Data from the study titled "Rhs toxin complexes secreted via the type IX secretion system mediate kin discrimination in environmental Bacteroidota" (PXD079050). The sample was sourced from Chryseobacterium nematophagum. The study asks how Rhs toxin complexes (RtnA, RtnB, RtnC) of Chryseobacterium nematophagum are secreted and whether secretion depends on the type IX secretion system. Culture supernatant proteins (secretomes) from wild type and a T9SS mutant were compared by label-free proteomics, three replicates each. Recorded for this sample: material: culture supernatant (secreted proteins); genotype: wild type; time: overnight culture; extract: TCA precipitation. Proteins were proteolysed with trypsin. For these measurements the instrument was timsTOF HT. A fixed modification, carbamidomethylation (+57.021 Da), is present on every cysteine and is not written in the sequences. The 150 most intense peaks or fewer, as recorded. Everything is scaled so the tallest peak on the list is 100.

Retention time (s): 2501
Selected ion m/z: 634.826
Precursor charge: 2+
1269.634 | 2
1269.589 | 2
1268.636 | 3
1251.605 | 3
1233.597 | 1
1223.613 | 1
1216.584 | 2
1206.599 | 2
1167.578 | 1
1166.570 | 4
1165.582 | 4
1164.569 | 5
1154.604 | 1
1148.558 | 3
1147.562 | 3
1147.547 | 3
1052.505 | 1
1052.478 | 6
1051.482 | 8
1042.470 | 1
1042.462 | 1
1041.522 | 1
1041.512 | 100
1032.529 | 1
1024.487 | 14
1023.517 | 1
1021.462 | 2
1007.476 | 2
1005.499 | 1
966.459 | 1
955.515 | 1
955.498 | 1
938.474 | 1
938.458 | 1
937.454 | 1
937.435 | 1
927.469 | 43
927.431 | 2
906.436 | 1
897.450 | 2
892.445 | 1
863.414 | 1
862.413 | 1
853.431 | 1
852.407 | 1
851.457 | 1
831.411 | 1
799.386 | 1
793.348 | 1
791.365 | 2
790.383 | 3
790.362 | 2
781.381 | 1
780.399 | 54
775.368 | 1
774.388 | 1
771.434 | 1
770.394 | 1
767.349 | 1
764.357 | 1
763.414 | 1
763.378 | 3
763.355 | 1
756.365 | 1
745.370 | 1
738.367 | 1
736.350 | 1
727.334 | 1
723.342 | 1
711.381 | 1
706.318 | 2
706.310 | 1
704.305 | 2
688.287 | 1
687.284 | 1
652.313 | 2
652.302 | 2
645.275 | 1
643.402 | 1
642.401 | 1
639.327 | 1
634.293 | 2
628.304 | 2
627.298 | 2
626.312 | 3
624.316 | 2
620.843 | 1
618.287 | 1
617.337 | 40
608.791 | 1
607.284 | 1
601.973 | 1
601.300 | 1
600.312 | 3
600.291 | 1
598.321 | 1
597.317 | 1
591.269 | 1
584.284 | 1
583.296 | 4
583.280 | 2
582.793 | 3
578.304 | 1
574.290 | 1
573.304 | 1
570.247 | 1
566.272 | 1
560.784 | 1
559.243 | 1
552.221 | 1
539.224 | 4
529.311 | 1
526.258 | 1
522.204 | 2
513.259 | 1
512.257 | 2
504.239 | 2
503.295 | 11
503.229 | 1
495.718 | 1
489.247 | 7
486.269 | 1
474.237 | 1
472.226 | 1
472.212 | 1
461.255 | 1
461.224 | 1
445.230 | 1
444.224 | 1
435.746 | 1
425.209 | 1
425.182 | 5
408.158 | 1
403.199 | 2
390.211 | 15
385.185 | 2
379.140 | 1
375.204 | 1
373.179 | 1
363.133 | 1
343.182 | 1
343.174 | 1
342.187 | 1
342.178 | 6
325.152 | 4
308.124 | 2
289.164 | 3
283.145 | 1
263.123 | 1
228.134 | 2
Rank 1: NINFYNITGGR
Probability: 0.99
Other possibilities: none in contention
Molecular formula: C56H85N17O17; Intensity explained: 65%; Bond coverage: 8 of 10; Neutral mass: 1267.637 Da; Order not shown by the fragments: G9-R11
Explained peaks: y9 1041.512, y7 780.399, y8 927.469, y6 617.337, y4 390.211, y9-NH3 1024.487, y5 503.295, b4 489.247, b3 342.178, int(NFY) 425.182, b3-NH3 325.152, int(NFYN) 539.224, p-NH3++ 626.312, y6-NH3 600.312, y3 289.164, y7-NH3 763.378, p 1268.636, b5 652.313, b2 228.134, p 13C 1269.634, y9-H2O++ 512.257, a5 624.316, y4-NH3 373.179, b7-NH3 862.413, y5-NH3 486.269, int(INF) 375.204, b3 13C 343.182, b7-NH3 13C 863.414, y10 1154.604, b4-NH3 472.226